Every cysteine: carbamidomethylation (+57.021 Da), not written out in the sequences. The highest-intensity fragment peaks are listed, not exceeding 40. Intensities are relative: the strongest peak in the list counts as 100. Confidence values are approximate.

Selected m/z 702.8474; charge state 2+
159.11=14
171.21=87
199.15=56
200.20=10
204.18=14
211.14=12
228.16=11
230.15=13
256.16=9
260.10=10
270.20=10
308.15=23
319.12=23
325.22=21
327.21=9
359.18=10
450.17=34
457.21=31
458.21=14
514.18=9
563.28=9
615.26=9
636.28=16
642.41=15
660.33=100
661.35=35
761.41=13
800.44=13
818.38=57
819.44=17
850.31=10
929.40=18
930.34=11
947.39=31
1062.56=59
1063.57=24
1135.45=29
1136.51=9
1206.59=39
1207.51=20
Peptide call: VVAGMEGTPLMDGK (99%)
Mods: none
Bonds covered: 11 of 13
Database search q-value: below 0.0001
Assignments:
ion	m/z
a2	171.21
b2	199.15
y2	204.18
b3	270.20
y3	319.12
b4	327.21
y4	450.17
b5	458.21
y5	563.28
y6	660.33
y6 isotope	661.35
y7	761.41
y8-H2O	800.44
y8	818.38
y8 isotope	819.44
y9-H2O	929.40
y9-H2O isotope	930.34
y9	947.39
y11	1135.45
y11 isotope	1136.51
y12	1206.59
y12 isotope	1207.51

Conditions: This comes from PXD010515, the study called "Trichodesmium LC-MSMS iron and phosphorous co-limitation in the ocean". Source organism: Trichodesmium erythraeum IMS101. The enzyme used for digestion was trypsin. MS instrument: Orbitrap Fusion. Fragment tolerance: 0.5 m/z.